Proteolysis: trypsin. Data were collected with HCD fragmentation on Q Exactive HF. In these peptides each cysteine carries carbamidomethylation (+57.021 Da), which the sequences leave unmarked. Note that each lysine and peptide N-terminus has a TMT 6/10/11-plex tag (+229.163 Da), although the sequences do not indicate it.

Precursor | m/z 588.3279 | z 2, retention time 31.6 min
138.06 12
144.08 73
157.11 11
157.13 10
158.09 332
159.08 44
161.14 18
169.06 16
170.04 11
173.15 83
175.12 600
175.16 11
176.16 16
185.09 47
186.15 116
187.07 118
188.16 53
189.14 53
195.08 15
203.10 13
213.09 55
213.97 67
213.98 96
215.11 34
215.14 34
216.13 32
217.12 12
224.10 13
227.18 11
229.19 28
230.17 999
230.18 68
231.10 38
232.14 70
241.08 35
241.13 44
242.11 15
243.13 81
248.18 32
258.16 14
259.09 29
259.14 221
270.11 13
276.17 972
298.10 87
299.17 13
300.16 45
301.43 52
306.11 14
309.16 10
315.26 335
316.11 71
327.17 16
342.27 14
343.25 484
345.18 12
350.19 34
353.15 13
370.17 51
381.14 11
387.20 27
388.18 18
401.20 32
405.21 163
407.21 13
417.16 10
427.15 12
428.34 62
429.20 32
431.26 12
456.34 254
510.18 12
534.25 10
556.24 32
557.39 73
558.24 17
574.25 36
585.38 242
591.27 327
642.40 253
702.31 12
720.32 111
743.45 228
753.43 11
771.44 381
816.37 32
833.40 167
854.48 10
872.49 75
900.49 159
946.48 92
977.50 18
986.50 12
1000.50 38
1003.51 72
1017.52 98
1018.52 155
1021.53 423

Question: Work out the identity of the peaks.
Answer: 175.12 is y1 +R; 276.17 is y2 +T; 405.21 is y3 +E; 534.25 is y4 +E; 591.27 is y5 +G; 720.32 is y6 +E; 833.40 is y7 +L; 343.25 is b1 +L; 456.34 is b2 +L; 585.38 is b3 +E; 642.40 is b4 +G; 771.44 is b5 +E; 900.49 is b6 +E; 157.11 is y1-H2O; 158.09 is y1-NH3; 258.16 is y2-H2O; 259.14 is y2-NH3; 387.20 is y3-H2O; 388.18 is y3-NH3; 574.25 is y5-NH3; 702.31 is y6-H2O; 816.37 is y7-NH3; 753.43 is b5-H2O; 315.26 is a1; 428.34 is a2; 557.39 is a3; 743.45 is a5; 872.49 is a6; 159.08 is int. EG-CO; 169.06 is int. EG-H2O; 187.07 is int. EG; 203.10 is int. ET-CO; 213.09 is int. ET-H2O; 215.14 is int. LE-CO; 231.10 is int. ET; 241.08 is int. EE-H2O; 243.13 is int. LE; 259.09 is int. EE; 298.10 is int. EGE-H2O; 300.16 is int. LEG; 316.11 is int. EGE; 417.16 is int. GEET; 429.20 is int. LEGE; 230.17 is intact tag

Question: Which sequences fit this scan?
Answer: LLEGEETR 99%

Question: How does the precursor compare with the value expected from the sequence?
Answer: The error is +1.4 ppm relative to the theoretical m/z of 588.3271.

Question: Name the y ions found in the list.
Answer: y1, y2, y3, y4, y5, y6 and y7.

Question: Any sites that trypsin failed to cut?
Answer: The peptide contains none.